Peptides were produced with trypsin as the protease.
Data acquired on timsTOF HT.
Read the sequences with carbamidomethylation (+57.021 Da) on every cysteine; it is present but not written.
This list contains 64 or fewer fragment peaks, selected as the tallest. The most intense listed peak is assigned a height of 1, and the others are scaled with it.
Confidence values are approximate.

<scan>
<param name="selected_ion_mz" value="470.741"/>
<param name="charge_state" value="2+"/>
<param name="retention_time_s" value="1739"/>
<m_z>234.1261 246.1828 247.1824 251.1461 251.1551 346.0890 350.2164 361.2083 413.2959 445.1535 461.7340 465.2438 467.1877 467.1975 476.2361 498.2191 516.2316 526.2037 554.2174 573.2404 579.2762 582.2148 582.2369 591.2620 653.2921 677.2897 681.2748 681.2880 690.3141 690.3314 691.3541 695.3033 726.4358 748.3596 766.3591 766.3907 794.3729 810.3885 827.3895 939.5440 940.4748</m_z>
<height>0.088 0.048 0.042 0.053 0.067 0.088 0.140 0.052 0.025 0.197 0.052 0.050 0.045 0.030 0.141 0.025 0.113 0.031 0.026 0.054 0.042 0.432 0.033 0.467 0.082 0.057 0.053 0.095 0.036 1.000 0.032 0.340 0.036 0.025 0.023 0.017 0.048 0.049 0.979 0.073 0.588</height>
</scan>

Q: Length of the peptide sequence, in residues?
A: Number of residues: 8.

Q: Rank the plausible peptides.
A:
* IHVN(+0.98)DDVK (confident)

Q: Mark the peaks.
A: 690.3314 y6 | 827.3895 y7 | 940.4748 prec | 591.2620 y5 | 695.3033 b6 | 445.1535 int. VN(+0.98)DD | 476.2361 y4 | 350.2164 b3 | 346.0890 int. N(+0.98)DD | 677.2897 b6-H2O | 573.2404 y5-H2O | 251.1461 b2 | 361.2083 y3 | 461.7340 prec-H2O^2 | 465.2438 b4 | 246.1828 y2 | 794.3729 b7 | 467.1877 int. HVN(+0.98)D